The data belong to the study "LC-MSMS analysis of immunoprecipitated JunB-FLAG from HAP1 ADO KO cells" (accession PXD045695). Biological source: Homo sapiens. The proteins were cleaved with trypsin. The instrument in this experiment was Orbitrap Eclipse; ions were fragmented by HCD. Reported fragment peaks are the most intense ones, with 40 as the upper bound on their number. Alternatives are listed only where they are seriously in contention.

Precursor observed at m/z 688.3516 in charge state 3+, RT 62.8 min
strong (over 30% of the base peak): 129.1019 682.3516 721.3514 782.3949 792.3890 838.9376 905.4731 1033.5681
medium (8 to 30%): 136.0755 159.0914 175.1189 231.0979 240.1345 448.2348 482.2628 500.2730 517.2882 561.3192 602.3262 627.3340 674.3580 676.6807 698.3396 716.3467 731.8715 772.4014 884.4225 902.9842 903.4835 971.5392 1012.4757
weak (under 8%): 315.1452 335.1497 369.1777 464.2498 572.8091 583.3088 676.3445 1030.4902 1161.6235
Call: EEKLTDWQKLAC(cam)LLC(cam)R - firm
Elemental formula: C89H147N25O27S2 | Precursor mass error: -0.5 ppm | Explained intensity: 83% | Cleavages seen: 14 of 15 | Taxon: Homo sapiens | Residues the ladder does not order: none
Annotated peaks: 159.09: Imm-W, 175.12: y1, 231.10: a2, 315.15: WQ internal, 335.15: y2, 369.18: b3-H2O, 448.23: y3, 482.26: b4-H2O, 500.27: b4, 517.29: y8²⁺, 561.32: y4, 572.81: y9-NH3²⁺, 583.31: b5-H2O, 602.33: y14³⁺, 627.33: b10-H2O²⁺, 674.36: y10²⁺, 682.35: p-H2O³⁺, 698.34: b6-H2O, 716.35: b6, 721.35: y5, 731.87: y11²⁺, 782.39: y12²⁺, 792.39: y6, 838.94: y13²⁺, 884.42: b7-H2O, 902.98: y14²⁺, 903.48: y14²⁺ iso1, 905.47: y7, 1012.48: b8-H2O, 1030.49: b8, 1033.57: y8, 1161.62: y9